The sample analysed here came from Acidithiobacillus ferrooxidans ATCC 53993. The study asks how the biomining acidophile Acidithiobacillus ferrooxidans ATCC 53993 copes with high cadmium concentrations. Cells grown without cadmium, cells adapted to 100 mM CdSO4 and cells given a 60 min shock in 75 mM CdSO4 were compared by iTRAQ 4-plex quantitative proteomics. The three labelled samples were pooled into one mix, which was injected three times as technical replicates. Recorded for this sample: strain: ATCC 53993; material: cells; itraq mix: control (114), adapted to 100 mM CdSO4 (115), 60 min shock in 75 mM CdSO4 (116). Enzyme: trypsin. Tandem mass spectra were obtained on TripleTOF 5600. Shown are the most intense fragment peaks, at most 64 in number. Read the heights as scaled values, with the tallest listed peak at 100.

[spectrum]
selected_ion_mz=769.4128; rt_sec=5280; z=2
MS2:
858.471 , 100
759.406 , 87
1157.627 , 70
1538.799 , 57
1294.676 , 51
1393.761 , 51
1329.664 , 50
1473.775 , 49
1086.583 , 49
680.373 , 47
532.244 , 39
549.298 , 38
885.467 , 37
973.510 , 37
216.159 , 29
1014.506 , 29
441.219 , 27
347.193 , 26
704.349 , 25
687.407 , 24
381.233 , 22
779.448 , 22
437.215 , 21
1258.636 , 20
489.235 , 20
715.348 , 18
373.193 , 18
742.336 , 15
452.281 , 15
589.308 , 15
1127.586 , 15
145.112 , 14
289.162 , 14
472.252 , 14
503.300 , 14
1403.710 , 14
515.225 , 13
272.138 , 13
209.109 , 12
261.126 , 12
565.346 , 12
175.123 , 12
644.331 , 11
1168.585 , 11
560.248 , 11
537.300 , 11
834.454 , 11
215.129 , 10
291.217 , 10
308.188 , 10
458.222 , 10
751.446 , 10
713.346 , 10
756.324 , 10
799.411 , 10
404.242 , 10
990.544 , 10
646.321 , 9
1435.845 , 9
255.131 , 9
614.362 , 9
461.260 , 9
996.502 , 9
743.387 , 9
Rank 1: [iTRAQ4plex]-VHALDVPIPYNR [0.90]
Measured neutral mass: 1536.811 Da
Order not fixed by the main ion series: P7-Y10, N11-R12
Annotation:
272.138,y2-NH3
289.162,y2
381.233,b2
452.281,b3
532.244,y4-NH3
565.346,b4
680.373,b5
751.446,a6
759.406,y6
779.448,b6
858.471,y7
973.510,y8
1086.583,y9
1157.627,y10
1294.676,y11